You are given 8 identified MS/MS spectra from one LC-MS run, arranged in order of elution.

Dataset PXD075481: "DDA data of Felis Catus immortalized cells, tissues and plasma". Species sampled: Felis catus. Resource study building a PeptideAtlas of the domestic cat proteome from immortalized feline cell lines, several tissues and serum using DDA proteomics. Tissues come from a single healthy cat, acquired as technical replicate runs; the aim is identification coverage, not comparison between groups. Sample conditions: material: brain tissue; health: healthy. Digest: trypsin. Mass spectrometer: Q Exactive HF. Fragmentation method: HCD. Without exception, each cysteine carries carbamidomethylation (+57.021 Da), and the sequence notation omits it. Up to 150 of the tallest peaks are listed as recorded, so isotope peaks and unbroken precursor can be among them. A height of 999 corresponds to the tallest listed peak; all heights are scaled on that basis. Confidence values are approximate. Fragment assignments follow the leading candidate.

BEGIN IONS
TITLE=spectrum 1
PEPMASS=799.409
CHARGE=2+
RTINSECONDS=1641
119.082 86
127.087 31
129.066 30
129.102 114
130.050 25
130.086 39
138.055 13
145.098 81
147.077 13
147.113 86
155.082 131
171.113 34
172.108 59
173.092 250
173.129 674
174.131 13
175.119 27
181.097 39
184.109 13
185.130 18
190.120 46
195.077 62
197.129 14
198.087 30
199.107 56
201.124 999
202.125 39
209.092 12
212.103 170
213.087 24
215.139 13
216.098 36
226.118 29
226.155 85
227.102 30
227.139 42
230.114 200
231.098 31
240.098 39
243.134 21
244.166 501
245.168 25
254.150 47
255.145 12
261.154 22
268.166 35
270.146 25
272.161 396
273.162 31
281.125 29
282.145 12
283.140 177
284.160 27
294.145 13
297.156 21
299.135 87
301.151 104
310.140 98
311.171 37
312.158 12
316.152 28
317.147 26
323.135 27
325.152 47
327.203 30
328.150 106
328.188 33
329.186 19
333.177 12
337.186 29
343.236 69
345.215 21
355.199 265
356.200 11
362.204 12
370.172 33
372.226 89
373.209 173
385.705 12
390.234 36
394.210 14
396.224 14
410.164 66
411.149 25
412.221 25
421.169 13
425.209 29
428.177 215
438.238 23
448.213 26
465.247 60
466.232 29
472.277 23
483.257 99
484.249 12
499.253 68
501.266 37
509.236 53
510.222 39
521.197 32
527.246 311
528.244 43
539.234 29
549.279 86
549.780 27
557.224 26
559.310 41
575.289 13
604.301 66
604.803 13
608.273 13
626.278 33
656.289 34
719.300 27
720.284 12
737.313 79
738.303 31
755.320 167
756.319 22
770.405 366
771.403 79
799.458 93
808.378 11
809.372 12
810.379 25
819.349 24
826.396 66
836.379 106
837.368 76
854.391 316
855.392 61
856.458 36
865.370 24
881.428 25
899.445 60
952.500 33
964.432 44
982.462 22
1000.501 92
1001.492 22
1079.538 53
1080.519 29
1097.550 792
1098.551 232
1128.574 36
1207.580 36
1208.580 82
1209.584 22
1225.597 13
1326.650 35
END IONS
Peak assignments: y1 +K 147.113, y2 +P 244.166, y3 +V 343.236, y4 +E 472.277, y5 +S 559.310, y7 +PN 770.405, y7++ 385.705, y8 +E 899.445, y9 +T 1000.501, y10 +P 1097.550, y10++ 549.279, y11 +Q 1225.597, y12 +T 1326.650, b2 +SL 201.124, b3 +A 272.161, b4 +T 373.209, b5 +Q 501.266, y1-H2O 129.102, y1-NH3 130.086, y2-H2O 226.155, y2-NH3 227.139, y10-H2O 1079.538, y10-NH3 1080.519, y11-NH3 1208.580, y11-H2O++ 604.301, b3-H2O 254.150, b4-H2O 355.199, b5-H2O 483.257, a2 173.129, a4 345.215, internal AT-CO 145.098, internal AT-H2O 155.082, internal PT-CO 171.113, internal AT 173.092, internal PT-H2O 181.097, internal PN-CO 184.109, internal LA 185.130, internal VP 197.129, internal PT 199.107, internal EP-H2O 209.092, internal PN 212.103, internal TE-H2O 213.087, internal QP 226.118, internal EP 227.102, internal TQ 230.114, internal TE 231.098, internal PNS-H2O 281.125, internal ATQ-H2O 283.140, internal PNS 299.135, internal ATQ 301.151, internal PTE-H2O 310.140, internal SEV 316.152, internal PTE 328.150, internal EPNS 428.177, internal PNSEV 527.246, internal PTEPNS 626.278, a2 isotope 174.131, b2 isotope 202.125, y2 isotope 245.168, b3 isotope 273.162, b4-H2O isotope 356.200, internal PNSEV isotope 528.244, y10++ isotope 549.780, y11-H2O++ isotope 604.803, y7 isotope 771.403, y10 isotope 1098.551, y11-NH3 isotope 1209.584
Putative peptide: SLATQPTEPNSEVPK (prob. 0.99)
Chemical formula: C68H112N18O26; Theoretical neutral mass: 1596.7995 Da; Explained intensity: 72%; Residues whose order the peaks leave open: S1-L2, P9-N10

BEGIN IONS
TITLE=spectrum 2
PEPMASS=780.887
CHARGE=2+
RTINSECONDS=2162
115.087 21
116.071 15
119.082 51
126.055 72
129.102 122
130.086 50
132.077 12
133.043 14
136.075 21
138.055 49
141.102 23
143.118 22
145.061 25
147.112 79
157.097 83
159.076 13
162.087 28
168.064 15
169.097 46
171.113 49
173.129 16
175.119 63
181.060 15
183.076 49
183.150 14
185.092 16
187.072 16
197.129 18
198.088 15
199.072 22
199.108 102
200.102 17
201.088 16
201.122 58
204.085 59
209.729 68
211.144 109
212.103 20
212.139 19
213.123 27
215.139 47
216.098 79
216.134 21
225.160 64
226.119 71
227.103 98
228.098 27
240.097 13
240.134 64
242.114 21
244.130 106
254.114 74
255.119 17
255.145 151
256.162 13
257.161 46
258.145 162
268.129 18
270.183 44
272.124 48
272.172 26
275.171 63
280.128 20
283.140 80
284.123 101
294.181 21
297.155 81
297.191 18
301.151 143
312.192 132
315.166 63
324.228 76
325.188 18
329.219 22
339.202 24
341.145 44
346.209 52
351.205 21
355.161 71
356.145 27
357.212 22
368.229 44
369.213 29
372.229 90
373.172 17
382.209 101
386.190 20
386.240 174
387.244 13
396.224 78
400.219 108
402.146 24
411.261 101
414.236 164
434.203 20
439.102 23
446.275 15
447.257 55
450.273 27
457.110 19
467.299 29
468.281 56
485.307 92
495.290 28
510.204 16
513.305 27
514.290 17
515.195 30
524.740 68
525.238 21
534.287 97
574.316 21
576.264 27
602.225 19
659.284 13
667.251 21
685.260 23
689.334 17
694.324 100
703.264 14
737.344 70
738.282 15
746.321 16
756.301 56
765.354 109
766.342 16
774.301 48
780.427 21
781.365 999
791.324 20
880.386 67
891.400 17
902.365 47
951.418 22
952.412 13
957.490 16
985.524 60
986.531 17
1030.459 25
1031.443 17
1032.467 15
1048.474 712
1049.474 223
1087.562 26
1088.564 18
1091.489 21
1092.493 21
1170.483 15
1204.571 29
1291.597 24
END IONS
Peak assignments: y1 +K 147.112, y2 +Q 275.171, y3 +A 346.209, y4 +T 447.257, y5 +S 534.287, y6 +C 694.324, y7 +A 765.354, y8 +D 880.386, y9 +A 951.418, y10 +P 1048.474, y10++ 524.740, y12 +GV 1204.571, y13 +S 1291.597, b2 +VG 157.097, b3 +L 270.183, b4 +S 357.212, b5 +G 414.236, b6 +V 513.305, y1-NH3 130.086, y2-H2O 257.161, y2-NH3 258.145, y10-H2O 1030.459, y10-NH3 1031.443, b4-H2O 339.202, b5-H2O 396.224, b6-H2O 495.290, a2 129.102, a4 329.219, a5 386.240, a6 485.307, internal SGV-H2O 226.119, internal SGV 244.130, internal TAQ-H2O 283.140, internal PAD 284.123, internal TAQ 301.151, internal GLSG 315.166, internal GVPA 325.188, internal PADA 355.161, internal PADAC 515.195, internal PADACS 602.225, C(cam) immonium 133.043, a5 isotope 387.244, y10++ isotope 525.238, y10 isotope 1049.474
Putative peptide: VGLSGVPADACSTAQK (prob. 0.99)
Chemical formula: C64H109N19O24S; Theoretical neutral mass: 1559.7614 Da; Explained intensity: 43%; Residues whose order the peaks leave open: V1-G2

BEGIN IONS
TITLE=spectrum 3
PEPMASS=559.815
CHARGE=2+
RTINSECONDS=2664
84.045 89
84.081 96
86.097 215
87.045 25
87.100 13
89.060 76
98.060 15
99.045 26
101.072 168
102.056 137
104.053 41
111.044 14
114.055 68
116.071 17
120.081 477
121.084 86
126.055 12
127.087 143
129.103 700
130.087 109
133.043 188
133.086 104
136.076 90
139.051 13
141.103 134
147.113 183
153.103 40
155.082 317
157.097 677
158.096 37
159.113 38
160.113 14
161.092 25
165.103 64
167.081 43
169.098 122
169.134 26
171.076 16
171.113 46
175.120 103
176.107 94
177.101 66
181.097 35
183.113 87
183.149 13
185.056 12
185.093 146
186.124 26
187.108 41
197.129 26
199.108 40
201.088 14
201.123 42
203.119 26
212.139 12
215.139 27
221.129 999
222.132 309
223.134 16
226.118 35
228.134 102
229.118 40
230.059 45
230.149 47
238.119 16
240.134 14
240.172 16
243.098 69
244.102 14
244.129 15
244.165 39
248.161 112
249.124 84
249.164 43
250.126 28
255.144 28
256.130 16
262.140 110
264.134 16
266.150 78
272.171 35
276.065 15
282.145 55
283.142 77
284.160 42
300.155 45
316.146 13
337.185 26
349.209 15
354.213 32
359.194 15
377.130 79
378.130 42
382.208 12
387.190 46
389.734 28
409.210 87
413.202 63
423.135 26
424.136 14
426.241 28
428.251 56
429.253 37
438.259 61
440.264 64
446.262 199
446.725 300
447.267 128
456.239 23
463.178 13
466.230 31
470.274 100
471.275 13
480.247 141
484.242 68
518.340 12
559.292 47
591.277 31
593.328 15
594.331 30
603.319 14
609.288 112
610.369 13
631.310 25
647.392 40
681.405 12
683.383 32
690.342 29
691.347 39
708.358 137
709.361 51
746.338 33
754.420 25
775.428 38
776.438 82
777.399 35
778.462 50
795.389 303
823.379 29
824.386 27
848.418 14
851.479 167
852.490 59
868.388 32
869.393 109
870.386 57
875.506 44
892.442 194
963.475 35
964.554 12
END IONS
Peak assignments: y1 +R 175.120, y2 +P 272.171, y4 +PT 470.274, y6 +NV 683.383, y7 +A 754.420, y8 +P 851.479, y8++ 426.241, y9 +L 964.554, b2 +GP 155.082, y1-NH3 158.096, y2-NH3 255.144, a2 127.087, a3 240.172, L/I immonium 86.097, L/I immonium isotope 87.100, y4 isotope 471.275, y8 isotope 852.490
Putative peptide: GPLPANVPTPR (prob. 0.90)
Chemical formula: C50H83N15O14; Theoretical neutral mass: 1117.6244 Da; Explained intensity: 11%; Residues whose order the peaks leave open: G1-P2, N6-V7, P8-T9
Likely interfering peptide: GVAPSVEAFDK/2 at m/z 560.29, with y1 147.113, b2 157.097, b3 228.134, y2 262.140, y3 409.210, y4 480.247, y5 609.288, y6 708.358, y7 795.389, y8 892.442, y9 963.475

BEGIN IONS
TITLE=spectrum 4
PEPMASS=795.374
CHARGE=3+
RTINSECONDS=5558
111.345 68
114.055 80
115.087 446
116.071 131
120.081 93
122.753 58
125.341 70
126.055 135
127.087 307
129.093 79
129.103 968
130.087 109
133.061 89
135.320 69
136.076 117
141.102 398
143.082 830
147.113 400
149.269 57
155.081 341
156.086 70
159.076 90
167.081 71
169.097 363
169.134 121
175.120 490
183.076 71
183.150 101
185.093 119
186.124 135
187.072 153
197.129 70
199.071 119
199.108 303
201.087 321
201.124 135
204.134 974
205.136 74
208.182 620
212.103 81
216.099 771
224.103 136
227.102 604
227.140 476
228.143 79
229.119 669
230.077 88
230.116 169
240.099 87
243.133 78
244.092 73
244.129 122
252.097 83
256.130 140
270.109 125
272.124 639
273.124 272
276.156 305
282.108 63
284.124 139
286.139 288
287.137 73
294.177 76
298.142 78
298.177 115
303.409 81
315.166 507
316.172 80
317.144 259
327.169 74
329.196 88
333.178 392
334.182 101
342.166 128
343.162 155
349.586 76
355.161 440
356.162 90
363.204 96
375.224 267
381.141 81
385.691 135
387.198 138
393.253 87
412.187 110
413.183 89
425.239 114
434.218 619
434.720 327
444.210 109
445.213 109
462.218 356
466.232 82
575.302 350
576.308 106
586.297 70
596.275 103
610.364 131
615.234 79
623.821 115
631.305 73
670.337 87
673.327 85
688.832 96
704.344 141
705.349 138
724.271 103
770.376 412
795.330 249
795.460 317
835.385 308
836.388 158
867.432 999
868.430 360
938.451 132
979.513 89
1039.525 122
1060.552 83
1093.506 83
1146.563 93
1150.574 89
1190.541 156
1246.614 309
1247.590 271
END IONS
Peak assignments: y1 +R 175.120, y3 +PD 387.198, y5 +AQ 586.297, y6 +S 673.327, y7 +P 770.376, y7++ 385.691, y8 +P 867.432, y8++ 434.218, y9 +A 938.451, y10 +T 1039.525, y17++ 835.385, b2 +SQ 216.099, b3 +T 317.144, b2-NH3 199.071, y8++ isotope 434.720, y8 isotope 868.430
Putative peptide: SQTPLSTAAASSQDTAPPSAQPDR (prob. 0.90)
Chemical formula: C97H158N30O40; Theoretical neutral mass: 2383.1252 Da; Explained intensity: 20%; Residues whose order the peaks leave open: S1-Q2, P4-T7, A8-D14, A20-Q21, P22-D23

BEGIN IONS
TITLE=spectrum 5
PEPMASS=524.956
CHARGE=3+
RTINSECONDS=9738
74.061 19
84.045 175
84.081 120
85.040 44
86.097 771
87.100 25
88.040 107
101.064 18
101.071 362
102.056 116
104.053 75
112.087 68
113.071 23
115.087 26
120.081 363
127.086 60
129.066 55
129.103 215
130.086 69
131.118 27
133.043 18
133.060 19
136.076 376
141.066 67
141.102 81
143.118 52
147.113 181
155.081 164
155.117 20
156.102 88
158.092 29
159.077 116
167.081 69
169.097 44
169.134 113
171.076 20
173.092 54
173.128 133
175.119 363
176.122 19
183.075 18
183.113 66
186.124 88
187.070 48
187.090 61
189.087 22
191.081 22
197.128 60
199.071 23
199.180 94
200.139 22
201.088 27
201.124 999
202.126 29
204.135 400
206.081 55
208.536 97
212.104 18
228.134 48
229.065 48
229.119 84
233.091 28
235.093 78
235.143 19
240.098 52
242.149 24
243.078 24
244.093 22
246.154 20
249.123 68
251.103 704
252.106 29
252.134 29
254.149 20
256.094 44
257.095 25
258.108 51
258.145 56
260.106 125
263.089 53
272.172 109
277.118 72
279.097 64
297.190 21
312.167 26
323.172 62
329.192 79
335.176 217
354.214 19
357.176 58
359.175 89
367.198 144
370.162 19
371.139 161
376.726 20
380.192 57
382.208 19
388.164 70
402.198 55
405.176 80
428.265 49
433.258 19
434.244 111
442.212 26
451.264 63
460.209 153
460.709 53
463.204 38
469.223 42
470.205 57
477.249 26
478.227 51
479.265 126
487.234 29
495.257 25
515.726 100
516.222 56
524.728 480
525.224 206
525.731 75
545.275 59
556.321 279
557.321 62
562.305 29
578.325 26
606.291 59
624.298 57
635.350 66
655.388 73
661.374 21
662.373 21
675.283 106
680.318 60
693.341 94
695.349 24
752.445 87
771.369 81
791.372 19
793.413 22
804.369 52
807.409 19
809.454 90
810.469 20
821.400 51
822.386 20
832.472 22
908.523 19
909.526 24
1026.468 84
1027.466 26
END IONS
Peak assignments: y1 +R 175.119, y2 +P 272.172, y3 +G 329.192, y4 +V 428.265, y6 +GA 556.321, y7 +V 655.388, y8 +P 752.445, y8++ 376.726, y9 +G 809.454, y10 +V 908.523, b2 +GE 187.070, b10 821.400, y1-NH3 158.092, y3-NH3 312.167, a2 159.077, E-H2O immonium 84.045, E immonium 102.056, R-NH3 immonium 112.087, y1 isotope 176.122, y6 isotope 557.321
Putative peptide: GEPGPAGVVGPVGAVGPR (prob. 0.90)
Chemical formula: C69H113N21O21; Theoretical neutral mass: 1571.8420 Da; Explained intensity: 14%; Residues whose order the peaks leave open: G1-E2, P3-V8, G13-A14
Likely interfering peptide: DIQMQVMGK/2 at m/z 525.26, with y1 147.113, y2 204.135, b2 229.119, y3 335.176, b3 357.176, y4 434.244, y5 562.305, y6 693.341

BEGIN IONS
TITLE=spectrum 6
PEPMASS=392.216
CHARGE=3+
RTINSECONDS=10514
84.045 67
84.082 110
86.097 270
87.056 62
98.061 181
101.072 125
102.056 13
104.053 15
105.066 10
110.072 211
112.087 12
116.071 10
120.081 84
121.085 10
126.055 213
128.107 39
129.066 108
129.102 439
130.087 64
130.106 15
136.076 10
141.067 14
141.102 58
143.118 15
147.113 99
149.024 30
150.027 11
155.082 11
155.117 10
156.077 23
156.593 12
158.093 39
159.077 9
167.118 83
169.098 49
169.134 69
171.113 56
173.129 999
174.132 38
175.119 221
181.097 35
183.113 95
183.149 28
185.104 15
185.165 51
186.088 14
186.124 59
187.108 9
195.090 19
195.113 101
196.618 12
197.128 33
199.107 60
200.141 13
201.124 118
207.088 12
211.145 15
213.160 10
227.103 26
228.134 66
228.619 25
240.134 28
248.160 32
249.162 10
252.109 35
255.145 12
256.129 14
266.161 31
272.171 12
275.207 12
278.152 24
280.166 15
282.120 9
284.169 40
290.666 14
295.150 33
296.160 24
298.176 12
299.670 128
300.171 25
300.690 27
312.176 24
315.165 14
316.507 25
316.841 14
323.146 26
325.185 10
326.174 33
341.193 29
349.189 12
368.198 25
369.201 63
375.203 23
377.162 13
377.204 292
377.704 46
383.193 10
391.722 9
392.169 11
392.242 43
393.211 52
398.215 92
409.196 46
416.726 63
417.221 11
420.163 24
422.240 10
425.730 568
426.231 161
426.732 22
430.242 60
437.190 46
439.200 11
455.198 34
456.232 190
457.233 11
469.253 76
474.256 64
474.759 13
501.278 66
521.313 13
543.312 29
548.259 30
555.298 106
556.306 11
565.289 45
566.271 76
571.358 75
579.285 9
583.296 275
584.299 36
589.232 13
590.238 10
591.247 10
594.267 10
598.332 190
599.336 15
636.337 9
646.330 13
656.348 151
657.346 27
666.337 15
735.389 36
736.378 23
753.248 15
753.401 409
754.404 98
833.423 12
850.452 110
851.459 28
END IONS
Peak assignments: y1 +R 175.119, y2 +H 312.176, y2++ 156.593, y3 +G 369.201, y3++ 185.104, y4 +S 456.232, y4++ 228.619, y5 +V 555.298, y5++ 278.152, y6 +T 656.348, y7 +P 753.401, y7++ 377.204, y8 +P 850.452, y8++ 425.730, y9++ +P 474.256, y9+++ 316.507, b2 +GA 129.066, b3 +V 228.134, b4 +P 325.185, b5 +P 422.240, y1-NH3 158.093, y2-NH3 295.150, y7-H2O 735.389, y7-NH3 736.378, y7-H2O++ 368.198, y8-NH3 833.423, y8-H2O++ 416.726, y8-NH3++ 417.221, b6-H2O 501.278, a2 101.072, a3 200.141, internal PTV-H2O 280.166, internal SGH 282.120, internal PPT 296.160, internal PTV 298.176, internal PPPT 393.211, internal PTVSGH 579.285, H immonium 110.072, R-NH3 immonium 112.087, y9+++ isotope 316.841, y7++ isotope 377.704, y8++ isotope 426.231, y8++ 2nd isotope 426.732, y4 isotope 457.233, y9++ isotope 474.759, y5 isotope 556.306, y6 isotope 657.346, y7 isotope 754.404, y8 isotope 851.459
Putative peptide: GAVPPPTVSGHR (prob. 0.99)
Chemical formula: C51H83N17O15; Theoretical neutral mass: 1173.6255 Da; Explained intensity: 39%; Residues whose order the peaks leave open: G1-A2

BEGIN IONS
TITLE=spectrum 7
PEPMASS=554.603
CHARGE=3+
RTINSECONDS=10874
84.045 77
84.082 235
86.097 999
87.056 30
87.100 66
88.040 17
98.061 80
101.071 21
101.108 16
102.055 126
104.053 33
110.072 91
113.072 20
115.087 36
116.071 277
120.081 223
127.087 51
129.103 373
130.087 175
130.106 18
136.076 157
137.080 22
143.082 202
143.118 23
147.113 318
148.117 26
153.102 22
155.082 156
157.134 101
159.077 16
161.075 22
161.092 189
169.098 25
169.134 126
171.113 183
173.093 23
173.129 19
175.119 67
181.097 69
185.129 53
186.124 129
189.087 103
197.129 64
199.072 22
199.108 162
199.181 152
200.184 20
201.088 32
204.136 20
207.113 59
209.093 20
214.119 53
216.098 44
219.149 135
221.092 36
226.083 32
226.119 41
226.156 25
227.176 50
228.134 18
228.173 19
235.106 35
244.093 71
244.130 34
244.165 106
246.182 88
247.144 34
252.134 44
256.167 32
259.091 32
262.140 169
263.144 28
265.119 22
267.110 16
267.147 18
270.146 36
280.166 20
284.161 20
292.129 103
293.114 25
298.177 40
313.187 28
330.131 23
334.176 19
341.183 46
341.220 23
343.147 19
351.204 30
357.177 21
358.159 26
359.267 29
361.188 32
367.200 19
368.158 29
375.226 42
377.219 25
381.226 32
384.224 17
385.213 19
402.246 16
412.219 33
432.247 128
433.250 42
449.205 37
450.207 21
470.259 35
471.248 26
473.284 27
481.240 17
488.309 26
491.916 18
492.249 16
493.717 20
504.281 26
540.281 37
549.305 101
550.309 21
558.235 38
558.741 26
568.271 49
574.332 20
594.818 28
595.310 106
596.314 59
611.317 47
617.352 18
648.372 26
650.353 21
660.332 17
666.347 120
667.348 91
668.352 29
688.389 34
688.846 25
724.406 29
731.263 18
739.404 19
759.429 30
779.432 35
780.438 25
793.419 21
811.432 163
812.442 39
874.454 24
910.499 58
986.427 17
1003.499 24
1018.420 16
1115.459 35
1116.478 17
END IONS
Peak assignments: y1 +K 147.113, y2 +V 246.182, y3 +I 359.267, y4 +E 488.309, y5 +E 617.352, y6 +A 688.389, y7 +A 759.429, y8 +D 874.454, y9 +E 1003.499, y11++ +GK 594.818, y12++ +M 660.332, y13++ +G 688.846, y14+++ +P 491.916, b2 +ST 189.087, y1-H2O 129.103, y1-NH3 130.087, y2-H2O 228.173, a2 161.092, internal AEE 330.131, internal PGMG 343.147, internal EEIV 471.248, E-H2O immonium 84.045, K-NH3 immonium 84.082, L/I immonium 86.097, D immonium 88.040, K immonium 101.108, E immonium 102.055, M immonium 104.053, L/I immonium isotope 87.100, y1-H2O isotope 130.106, y1 isotope 148.117, y14+++ isotope 492.249
Putative peptide: STPGMGKEDAAEEIVK (prob. 0.99)
Chemical formula: C69H116N18O27S; Theoretical neutral mass: 1660.7978 Da; Explained intensity: 34%; Residues whose order the peaks leave open: S1-T2, G6-K7
Likely interfering peptide: TPVSITEHPK/2 at m/z 554.80, with b2 199.108, y2 244.165, b3 298.177, y3 381.226, y5 611.317, y7 811.432, y8 910.499

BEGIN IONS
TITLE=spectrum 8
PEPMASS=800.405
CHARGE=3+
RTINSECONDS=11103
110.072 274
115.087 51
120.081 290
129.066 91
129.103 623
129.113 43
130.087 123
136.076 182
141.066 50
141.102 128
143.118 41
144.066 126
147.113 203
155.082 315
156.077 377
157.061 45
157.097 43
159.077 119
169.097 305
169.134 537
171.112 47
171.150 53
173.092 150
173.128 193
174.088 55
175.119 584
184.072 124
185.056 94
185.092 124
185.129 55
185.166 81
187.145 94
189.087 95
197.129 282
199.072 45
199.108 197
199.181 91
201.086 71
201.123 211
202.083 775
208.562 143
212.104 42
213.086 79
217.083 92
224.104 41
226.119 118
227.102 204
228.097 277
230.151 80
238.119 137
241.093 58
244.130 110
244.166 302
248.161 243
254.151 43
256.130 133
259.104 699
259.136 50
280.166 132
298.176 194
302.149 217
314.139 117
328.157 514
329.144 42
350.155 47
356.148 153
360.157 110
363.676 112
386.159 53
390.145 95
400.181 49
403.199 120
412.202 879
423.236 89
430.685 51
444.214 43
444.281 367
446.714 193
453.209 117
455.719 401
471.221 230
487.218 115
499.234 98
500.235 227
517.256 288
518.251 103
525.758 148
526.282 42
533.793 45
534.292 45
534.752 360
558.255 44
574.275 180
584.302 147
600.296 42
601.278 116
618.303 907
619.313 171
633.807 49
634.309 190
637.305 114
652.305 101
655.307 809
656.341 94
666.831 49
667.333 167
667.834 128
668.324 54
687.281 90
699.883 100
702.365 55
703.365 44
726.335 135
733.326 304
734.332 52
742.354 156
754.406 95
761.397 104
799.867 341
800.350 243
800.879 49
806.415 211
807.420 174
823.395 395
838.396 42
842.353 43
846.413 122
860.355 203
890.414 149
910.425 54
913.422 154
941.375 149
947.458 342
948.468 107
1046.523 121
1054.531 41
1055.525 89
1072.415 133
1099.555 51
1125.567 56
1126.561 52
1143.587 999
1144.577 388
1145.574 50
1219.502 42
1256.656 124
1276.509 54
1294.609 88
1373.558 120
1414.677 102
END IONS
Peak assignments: y1 +R 175.119, y4 +PMN 517.256, y5 +T 618.303, y6 +D 733.326, y7 +L 846.413, y8 +T 947.458, y9 +V 1046.523, y10 +P 1143.587, y11 +L 1256.656, b2 +NS 202.083, b3 +G 259.104, b4 +M 390.145, b10 860.355, y4-NH3 500.235, y5-H2O 600.296, y5-NH3 601.278, y10-H2O 1125.567, b2-H2O 184.072, b2-NH3 185.056, b3-H2O 241.093, b10-H2O 842.353, a2 174.088, internal PVT-H2O 280.166, internal PVT 298.176, internal PSGS 329.144, internal PSGSA 400.181, internal PSGSAA 471.221, R immonium 129.113, y6 isotope 734.332, y8 isotope 948.468, y10-H2O isotope 1126.561
Putative peptide: NSGMPSGSAAIAVLPVTLDTPMNR (prob. 0.99)
Chemical formula: C101H171N29O34S2; Theoretical neutral mass: 2398.1985 Da; Explained intensity: 28%; Residues whose order the peaks leave open: N1-S2, P5-A10, I11-V13, P21-N23